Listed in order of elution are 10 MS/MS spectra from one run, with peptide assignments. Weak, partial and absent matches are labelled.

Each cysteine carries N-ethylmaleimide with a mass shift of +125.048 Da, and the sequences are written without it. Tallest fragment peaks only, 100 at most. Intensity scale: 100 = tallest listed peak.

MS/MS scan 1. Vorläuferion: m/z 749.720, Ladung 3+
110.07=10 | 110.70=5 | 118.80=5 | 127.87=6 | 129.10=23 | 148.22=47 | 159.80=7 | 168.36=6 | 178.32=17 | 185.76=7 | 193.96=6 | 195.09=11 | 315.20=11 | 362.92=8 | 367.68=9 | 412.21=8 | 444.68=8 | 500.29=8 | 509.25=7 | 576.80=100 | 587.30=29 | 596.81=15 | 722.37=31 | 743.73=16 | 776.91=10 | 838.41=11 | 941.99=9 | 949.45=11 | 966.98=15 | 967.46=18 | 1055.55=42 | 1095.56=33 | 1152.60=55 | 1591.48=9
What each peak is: 576.80 y14++, 1152.60 y14, 1055.55 y13, 1095.56 b13, 129.10 y1-H2O, 967.46 b12, 743.73 precursor-H2O+++, 966.98 b24++, 596.81 b14++, 315.20 y3, 195.09 b2, 949.45 b12-H2O, 110.07 immonium H, 776.91 y19++, 367.68 b9-H2O++, 941.99 y23++, 500.29 y6, 412.21 b10++, 509.25 b6
Possible identities: {"HGGLGSSVGAGSKPPASASAAGGAPAK": "fairly high"}
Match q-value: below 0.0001; Specificity: one end was not made by the enzyme

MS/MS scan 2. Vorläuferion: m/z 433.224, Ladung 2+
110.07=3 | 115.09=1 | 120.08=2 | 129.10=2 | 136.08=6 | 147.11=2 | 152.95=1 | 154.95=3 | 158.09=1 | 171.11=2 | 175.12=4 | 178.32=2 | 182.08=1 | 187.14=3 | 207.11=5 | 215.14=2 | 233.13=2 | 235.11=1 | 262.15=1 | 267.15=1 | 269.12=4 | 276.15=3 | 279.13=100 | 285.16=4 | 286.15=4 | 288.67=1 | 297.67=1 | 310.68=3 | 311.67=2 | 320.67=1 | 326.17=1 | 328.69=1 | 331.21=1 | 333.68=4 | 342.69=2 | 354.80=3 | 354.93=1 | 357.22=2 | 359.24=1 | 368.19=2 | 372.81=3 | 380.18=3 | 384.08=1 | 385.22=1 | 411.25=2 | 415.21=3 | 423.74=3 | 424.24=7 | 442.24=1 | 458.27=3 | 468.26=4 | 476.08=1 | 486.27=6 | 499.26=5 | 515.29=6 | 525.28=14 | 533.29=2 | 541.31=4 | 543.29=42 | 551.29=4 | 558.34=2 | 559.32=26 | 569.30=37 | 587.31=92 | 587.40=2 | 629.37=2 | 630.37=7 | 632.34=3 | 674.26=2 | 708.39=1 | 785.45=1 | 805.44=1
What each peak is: 279.13 y2, 587.31 b5, 569.30 b5-H2O, 559.32 a5, 486.27 b4, 136.08 immonium Y, 468.26 b4-H2O, 285.16 b5-H2O++, 286.15 b2, 333.68 b6-H2O++, 269.12 b2-NH3, 458.27 a4, 380.18 y3, 342.69 b6++, 357.22 a3, 368.19 b3-NH3, 385.22 b3, 182.08 y1
Possible identities: {"ERVTTPY": "fairly high"}
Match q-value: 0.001; Specificity: one end was not made by the enzyme

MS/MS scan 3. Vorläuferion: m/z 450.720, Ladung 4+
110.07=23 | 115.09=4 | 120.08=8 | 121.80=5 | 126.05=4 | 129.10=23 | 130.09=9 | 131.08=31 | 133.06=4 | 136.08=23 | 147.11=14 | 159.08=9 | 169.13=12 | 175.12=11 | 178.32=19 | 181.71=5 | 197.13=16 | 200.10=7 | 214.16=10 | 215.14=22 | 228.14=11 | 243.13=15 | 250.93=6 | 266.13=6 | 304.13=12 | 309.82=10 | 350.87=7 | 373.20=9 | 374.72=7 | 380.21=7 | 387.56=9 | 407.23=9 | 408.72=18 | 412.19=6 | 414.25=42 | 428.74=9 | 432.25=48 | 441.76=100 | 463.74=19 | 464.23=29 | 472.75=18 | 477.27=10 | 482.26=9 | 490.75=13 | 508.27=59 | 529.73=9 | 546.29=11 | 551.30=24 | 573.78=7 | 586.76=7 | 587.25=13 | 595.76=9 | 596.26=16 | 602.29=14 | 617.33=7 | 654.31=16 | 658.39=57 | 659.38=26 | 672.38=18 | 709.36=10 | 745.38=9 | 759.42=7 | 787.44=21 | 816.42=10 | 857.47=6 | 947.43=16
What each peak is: 508.27 y10++, 414.25 y4, 464.23 y9-NH3++, 551.30 y5, 110.07 immonium H, 408.72 y8++, 472.75 y9++, 197.13 b2, 654.31 b7, 602.29 y12++, 169.13 a2, 816.42 y8, 482.26 b5, 373.20 y7++, 745.38 y7, 573.78 y11++, 266.13 int AGH
Possible identities: {"PVIGDDGMAQAGHHPARA": "high"}
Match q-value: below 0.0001

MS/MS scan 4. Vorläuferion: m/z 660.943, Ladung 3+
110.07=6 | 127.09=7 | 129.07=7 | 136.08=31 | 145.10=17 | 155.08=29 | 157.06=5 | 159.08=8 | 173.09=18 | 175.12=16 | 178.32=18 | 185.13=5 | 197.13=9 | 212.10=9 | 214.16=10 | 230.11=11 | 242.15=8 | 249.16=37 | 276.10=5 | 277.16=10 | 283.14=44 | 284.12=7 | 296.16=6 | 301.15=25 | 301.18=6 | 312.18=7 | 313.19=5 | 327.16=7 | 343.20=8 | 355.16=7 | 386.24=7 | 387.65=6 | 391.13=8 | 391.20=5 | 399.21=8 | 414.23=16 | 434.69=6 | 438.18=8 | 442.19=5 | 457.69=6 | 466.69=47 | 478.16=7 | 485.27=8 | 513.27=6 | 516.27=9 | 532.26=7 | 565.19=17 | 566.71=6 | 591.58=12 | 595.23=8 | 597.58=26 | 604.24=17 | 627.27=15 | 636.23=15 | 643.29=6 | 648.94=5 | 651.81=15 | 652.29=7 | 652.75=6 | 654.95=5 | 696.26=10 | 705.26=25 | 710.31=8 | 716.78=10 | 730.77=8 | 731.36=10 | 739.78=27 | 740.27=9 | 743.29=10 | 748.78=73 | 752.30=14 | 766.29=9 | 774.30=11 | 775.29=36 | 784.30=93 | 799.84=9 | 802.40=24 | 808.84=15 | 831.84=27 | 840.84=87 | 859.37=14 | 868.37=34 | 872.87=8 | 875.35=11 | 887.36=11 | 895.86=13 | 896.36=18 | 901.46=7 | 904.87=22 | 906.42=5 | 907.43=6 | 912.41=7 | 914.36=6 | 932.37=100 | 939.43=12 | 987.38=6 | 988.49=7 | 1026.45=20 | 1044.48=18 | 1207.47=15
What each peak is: 932.37 y7, 784.30 y13++, 840.84 y14++, 748.78 y12++, 466.69 y7++, 283.14 b3-H2O, 775.29 y13-H2O++, 868.37 y7-CH4SO, 155.08 b2-H2O, 739.78 y12-H2O++, 831.84 y14-H2O++, 301.15 b3, 705.26 y11++, 904.87 y15++, 896.36 y15-NH3++, 173.09 b2, 145.10 a2, 604.24 y9++, 414.23 b4, 175.12 y1, 1207.47 y9, 627.27 y4, 808.84 y14-CH4SO++, 752.30 y13-CH4SO++, 895.86 y15-H2O++, 230.11 int TQ, 774.30 y5, 875.35 y6, 716.78 y12-CH4SO++, 696.26 y11-H2O++, 214.16 int QL-CO, 740.27 y12-NH3++, 212.10 int TQ-H2O, 485.27 b5, 391.13 int DGW[Dioxidation], 595.23 y9-H2O++, 343.20 int TQL, 399.21 y3, 872.87 y15-CH4SO++, 159.08 int AS, 438.18 y6++, 242.15 int QL, 386.24 a4, 478.16 int SDGW[Dioxidation], 312.18 y2, 284.12 b3-NH3, 652.75 y10-H2O++, 110.07 immonium H, 387.65 y5++, 914.36 y7-H2O, 457.69 y7-H2O++, 434.69 y7-CH4SO++, 654.95 precursor-H2O+++, 276.10 int GW[Dioxidation], 185.13 int LA, 313.19 int QLA
Possible identities: {"ATQLASSDGW[Dioxidation]GTM[Oxidation]CSHR": "fairly high"}
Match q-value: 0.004

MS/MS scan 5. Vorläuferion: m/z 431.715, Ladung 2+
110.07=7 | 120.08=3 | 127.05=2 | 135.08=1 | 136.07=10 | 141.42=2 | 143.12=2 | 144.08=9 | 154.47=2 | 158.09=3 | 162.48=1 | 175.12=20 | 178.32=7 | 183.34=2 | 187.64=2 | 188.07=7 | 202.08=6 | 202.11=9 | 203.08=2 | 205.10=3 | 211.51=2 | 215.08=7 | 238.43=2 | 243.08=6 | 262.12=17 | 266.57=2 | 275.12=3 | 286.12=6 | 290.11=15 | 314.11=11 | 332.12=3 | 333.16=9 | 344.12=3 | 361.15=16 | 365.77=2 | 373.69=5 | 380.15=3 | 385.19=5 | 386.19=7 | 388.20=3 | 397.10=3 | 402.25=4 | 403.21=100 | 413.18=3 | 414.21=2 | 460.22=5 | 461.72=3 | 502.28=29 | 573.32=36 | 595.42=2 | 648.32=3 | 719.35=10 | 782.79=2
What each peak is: 403.21 y3, 573.32 y5, 502.28 y4, 175.12 y1, 262.12 a3, 361.15 b4, 290.11 b3, 719.35 y6-NH3, 136.07 immonium Y, 333.16 a4, 386.19 y3-NH3, 460.22 b5, 158.09 y1-NH3, 127.05 b2
Possible identities: {"GS[Dehydrated]YAVPMR": "fairly high"}
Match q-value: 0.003

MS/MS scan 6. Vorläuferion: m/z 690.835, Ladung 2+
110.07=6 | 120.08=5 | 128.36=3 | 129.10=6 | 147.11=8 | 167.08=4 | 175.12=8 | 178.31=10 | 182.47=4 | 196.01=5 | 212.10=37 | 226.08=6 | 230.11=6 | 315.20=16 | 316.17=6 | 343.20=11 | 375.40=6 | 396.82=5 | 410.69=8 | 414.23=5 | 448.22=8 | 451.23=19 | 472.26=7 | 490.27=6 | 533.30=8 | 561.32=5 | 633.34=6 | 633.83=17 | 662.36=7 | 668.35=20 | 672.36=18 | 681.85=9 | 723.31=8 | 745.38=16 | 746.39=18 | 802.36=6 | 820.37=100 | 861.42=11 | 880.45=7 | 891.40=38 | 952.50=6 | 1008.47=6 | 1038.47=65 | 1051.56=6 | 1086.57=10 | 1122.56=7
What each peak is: 820.37 y8, 1038.47 y10, 891.40 y9, 212.10 b3-H2O, 315.20 a4, 343.20 b4, 723.31 y7, 410.69 y8++, 147.11 y1, 472.26 b5-H2O, 802.36 y8-H2O, 490.27 b5, 316.17 int FAP, 230.11 b3, 129.10 y1-H2O, 120.08 immonium F
Possible identities: {"ASAIFAPGSSETDK": "fairly high"}
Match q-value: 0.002

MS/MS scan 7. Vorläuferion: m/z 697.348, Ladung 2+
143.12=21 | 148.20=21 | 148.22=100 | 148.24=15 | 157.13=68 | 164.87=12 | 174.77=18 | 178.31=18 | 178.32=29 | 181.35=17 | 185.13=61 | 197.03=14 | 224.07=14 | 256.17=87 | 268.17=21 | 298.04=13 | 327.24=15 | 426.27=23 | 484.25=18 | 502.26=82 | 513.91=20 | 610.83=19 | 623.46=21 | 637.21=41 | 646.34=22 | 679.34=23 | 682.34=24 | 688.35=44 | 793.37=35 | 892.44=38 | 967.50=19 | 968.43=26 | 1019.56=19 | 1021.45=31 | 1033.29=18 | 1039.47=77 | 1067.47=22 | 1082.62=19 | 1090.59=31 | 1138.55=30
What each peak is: 256.17 b3, 502.26 y5, 1039.47 y10, 157.13 a2, 185.13 b2, 688.35 precursor-H2O++, 892.44 b9, 793.37 b8, 1021.45 y10-H2O, 968.43 y9, 426.27 b5, 484.25 y5-H2O
Possible identities: {"ALAVAVEDVPSGNK with an aluminium ion in place of three protons (+23.958 Da) (unlocalised)": "low"}

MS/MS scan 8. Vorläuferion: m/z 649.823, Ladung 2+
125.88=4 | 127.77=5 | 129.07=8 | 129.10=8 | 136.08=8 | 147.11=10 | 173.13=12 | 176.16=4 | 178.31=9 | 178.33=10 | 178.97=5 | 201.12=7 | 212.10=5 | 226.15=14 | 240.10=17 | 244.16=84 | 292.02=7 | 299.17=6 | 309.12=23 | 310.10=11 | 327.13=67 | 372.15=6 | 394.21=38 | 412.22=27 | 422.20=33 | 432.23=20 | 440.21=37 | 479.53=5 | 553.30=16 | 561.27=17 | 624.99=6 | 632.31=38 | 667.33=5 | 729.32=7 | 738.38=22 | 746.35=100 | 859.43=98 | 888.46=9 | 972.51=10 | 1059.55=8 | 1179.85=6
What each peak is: 746.35 y7, 859.43 y8, 244.16 y2, 327.13 b3, 632.31 y6, 440.21 b4, 422.20 b4-H2O, 412.22 a4, 309.12 b3-H2O, 738.38 b7, 432.23 y4, 240.10 b2, 561.27 y5, 553.30 b5, 226.15 y2-H2O, 173.13 int SL-CO, 310.10 b3-NH3, 147.11 y1, 972.51 y9, 1059.55 y10, 129.10 y1-H2O, 729.32 y7-NH3, 201.12 int SL, 372.15 int NAEG, 299.17 int LNA, 212.10 a2
Possible identities: {"[Glu->pyro-Glu]-EQSLLNAEGMPK": "medium"}

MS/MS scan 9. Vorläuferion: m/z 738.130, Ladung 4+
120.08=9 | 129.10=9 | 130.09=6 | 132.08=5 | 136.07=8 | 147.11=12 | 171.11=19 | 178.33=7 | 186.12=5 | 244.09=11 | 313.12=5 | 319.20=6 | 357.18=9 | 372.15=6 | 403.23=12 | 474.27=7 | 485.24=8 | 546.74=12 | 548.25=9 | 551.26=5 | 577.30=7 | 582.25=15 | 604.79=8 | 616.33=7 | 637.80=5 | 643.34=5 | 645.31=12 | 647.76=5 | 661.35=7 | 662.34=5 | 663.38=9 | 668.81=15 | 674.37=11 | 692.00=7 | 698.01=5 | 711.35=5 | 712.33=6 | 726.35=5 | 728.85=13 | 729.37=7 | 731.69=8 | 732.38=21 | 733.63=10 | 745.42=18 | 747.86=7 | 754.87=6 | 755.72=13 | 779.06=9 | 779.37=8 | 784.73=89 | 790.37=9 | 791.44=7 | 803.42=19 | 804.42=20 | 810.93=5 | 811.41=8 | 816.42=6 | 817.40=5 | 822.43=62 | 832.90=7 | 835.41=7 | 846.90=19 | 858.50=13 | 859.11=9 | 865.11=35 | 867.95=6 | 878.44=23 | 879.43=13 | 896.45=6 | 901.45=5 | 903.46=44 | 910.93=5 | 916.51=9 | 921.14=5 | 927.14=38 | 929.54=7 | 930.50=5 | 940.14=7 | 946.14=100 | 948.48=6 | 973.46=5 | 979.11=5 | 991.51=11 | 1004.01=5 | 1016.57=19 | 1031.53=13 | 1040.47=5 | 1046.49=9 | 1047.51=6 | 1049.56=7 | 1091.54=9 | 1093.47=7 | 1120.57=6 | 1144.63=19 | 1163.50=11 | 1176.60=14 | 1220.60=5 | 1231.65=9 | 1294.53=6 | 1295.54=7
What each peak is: 946.14 y28+++, 784.73 y23+++, 822.43 y24+++, 927.14 y27+++, 865.11 y25+++, 171.11 b2, 1144.63 y12, 1016.57 y11, 846.90 b16++, 745.42 y8, 1176.60 y23++, 858.50 y9, 755.72 y22+++, 403.23 y4, 147.11 y1, 645.31 b18+++, 244.09 int DQ, 733.63 precursor-H2O++++, 357.18 b4, 129.10 y1-H2O, 485.24 b5, 929.54 y10, 130.09 y1-NH3, 372.15 int GADQ, 698.01 b20+++
Possible identities: {"LGADQISTSERPQGN[Deamidated]HIQSALATVAAGQK": "medium", "LGADQISTSERPQ[Deamidated]GNHIQSALATVAAGQK": "very low"}

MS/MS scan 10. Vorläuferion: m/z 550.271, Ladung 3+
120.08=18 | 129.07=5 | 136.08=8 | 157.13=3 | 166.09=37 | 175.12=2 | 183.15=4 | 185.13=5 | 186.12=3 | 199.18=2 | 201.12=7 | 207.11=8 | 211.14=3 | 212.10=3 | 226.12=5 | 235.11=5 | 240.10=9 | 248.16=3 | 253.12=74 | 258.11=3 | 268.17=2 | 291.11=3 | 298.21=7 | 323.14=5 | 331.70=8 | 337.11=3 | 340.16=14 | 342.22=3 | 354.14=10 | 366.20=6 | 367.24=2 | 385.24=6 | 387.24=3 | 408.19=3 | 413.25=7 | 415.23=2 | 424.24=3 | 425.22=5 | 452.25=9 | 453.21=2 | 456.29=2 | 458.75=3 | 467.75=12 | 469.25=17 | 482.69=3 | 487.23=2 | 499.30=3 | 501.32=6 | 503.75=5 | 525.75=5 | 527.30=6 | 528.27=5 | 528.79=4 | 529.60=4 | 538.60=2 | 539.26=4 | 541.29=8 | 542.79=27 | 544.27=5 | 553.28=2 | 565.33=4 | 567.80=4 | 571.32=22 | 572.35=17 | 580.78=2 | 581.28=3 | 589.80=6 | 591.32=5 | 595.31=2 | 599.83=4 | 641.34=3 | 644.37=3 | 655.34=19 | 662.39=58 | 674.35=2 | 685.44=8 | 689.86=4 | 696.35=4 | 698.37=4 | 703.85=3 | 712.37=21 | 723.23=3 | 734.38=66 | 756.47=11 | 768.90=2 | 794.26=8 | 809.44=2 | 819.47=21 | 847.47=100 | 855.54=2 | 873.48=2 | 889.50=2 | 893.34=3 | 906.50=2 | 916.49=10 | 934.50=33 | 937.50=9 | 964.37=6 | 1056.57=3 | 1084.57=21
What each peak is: -
Possible identities: no confident match

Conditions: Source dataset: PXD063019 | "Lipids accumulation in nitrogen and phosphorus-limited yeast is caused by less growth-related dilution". Organisms in this study: Yarrowia lipolytica and Rhodotorula toruloides. Cleavage enzyme: trypsin. Fragmentation = HCD.